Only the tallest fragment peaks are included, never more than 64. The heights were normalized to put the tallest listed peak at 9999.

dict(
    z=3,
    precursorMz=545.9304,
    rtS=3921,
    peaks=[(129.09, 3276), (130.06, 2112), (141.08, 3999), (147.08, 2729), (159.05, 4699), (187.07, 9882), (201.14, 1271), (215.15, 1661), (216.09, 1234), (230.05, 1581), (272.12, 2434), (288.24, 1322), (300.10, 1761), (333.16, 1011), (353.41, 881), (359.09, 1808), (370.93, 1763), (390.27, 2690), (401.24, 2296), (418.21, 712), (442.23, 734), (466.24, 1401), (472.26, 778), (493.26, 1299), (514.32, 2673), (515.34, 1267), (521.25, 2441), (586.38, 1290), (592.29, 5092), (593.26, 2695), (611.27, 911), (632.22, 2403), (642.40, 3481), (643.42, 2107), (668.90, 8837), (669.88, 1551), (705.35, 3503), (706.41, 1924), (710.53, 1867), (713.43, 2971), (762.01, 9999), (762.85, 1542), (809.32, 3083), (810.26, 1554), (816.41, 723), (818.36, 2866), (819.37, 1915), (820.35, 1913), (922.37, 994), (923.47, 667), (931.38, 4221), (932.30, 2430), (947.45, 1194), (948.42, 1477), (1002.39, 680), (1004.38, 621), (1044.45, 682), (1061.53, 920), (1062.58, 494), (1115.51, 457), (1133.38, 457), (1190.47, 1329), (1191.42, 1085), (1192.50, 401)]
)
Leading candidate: LWDRNMDIAMGWK - firm, 99%
Chemical formula: C73H110N20O19S2 | Calculated mass: 1634.7698 Da | Bonds covered: 10 of 12 | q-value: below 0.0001 | Protein: tRNA methyltransferase 10 homolog C (TRMT10C, Q7L0Y3) | Position in protein: 182-194 | Organism: Homo sapiens | Precursor neutral mass: 1634.769 Da | Residues the ladder does not order: R4-M6
Matched peaks: y1-H2O (129.09), y1 (147.08), immonium W (159.05), a2 (272.12), b2 (300.10), y2 (333.16), y6++ (353.41), y3 (390.27), b7++ (466.24), y4 (521.25), y5 (592.29), y10++ (611.27), y11++ (668.90), y6 (705.35), y6 isotope (706.41), y12++ (762.01), b6 (816.41), b7 (931.38), b7 isotope (932.30), b8 (1044.45), b9 (1115.51)

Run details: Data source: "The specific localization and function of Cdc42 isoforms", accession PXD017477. The sample was taken from Homo sapiens. Cleaved with trypsin. MS2 spectra: HCD, acquired on Orbitrap Fusion. Low-resolution MS/MS; allow 0.5 m/z on fragment masses.